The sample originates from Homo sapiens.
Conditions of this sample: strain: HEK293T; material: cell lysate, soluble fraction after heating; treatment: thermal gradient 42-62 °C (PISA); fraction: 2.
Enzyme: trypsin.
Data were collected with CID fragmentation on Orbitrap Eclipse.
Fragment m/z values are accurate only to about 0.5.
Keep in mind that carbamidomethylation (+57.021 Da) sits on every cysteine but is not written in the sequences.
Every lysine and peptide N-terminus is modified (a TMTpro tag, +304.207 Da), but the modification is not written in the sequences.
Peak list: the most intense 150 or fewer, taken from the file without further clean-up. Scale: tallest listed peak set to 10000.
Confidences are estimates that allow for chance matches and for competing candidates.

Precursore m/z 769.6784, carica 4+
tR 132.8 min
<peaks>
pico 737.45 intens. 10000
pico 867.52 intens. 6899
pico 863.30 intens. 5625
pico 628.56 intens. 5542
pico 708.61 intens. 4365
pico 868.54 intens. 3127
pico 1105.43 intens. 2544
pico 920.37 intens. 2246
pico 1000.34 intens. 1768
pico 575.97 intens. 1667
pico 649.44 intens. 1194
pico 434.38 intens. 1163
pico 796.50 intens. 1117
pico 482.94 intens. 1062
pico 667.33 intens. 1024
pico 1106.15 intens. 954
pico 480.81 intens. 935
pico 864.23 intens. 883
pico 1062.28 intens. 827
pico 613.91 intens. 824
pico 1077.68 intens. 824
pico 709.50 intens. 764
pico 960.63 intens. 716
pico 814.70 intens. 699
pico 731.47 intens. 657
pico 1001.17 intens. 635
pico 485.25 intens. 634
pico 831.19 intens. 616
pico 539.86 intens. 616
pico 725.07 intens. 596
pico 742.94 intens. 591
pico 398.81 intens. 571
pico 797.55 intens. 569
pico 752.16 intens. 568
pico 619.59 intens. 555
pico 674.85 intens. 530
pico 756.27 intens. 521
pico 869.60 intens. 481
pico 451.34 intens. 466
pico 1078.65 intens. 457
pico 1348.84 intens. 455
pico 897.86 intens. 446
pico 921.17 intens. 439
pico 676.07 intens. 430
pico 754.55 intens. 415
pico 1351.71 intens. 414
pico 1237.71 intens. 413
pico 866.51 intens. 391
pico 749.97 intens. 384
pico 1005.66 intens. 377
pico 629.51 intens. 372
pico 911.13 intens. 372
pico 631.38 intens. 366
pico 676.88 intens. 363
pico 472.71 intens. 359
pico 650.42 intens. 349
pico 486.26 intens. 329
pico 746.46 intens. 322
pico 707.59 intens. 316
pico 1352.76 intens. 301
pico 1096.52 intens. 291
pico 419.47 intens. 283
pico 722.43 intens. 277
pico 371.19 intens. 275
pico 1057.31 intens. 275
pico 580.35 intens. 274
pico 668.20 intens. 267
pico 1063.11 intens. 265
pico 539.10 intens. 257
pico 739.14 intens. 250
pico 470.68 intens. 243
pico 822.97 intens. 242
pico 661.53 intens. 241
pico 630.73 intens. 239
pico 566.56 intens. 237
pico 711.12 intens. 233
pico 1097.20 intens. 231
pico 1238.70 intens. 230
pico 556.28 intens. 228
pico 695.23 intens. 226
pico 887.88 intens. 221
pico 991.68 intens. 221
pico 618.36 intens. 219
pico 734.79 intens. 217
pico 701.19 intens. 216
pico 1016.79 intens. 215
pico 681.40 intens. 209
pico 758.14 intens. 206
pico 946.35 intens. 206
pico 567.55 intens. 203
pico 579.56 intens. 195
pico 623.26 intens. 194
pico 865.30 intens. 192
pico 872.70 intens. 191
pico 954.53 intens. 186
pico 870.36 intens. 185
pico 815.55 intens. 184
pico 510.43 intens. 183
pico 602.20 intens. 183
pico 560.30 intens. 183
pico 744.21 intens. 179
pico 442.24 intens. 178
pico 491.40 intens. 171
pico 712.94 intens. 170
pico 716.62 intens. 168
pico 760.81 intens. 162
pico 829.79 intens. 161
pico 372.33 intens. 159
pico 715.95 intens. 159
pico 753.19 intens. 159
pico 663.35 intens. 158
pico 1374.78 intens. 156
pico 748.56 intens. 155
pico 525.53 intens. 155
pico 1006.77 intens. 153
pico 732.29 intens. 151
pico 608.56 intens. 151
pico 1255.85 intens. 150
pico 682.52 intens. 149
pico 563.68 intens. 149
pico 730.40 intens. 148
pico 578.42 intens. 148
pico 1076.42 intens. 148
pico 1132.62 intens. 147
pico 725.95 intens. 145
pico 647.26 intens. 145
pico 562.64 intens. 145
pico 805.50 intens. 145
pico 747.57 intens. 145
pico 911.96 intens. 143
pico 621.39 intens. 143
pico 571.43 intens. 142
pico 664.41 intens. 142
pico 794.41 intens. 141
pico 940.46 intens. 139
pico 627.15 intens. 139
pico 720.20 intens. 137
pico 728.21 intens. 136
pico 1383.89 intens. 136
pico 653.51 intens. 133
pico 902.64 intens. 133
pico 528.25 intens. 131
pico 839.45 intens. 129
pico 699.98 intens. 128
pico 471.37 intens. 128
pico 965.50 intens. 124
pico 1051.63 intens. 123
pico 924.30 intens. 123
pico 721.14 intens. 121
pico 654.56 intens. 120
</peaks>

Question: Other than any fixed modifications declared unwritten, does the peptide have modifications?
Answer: Yes, report dioxidation on W16.

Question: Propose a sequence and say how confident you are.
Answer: SVSAFAPICNPVLCPW(diox)GKK - very likely

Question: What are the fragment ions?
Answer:
434.38 → y1-17 or b6(2+)
451.34 → y1
482.94 → b7(2+)
575.97 → y9(3+)
613.91 → y10(3+)
628.56 → y5(2+)
631.38 → b4-18
649.44 → b4
650.42 → b4 M+1
667.33 → y11(3+) or b10-18(2+)
708.61 → y6(2+)
737.45 → y13(3+)
796.50 → b5
797.55 → b5 M+1
863.30 → y9(2+)
867.52 → b6
868.54 → b6 M+1
920.37 → y10(2+)
1000.34 → y11(2+)
1077.68 → b8
1078.65 → b8 M+1
1105.43 → y13(2+)
1237.71 → b9
1238.70 → b9 M+1
1351.71 → b10
1352.76 → b10 M+1

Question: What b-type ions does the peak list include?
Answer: b4, b5, b6, b7, b8, b9 and b10.

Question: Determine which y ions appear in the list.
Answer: y1, y5, y6, y9, y10, y11 and y13.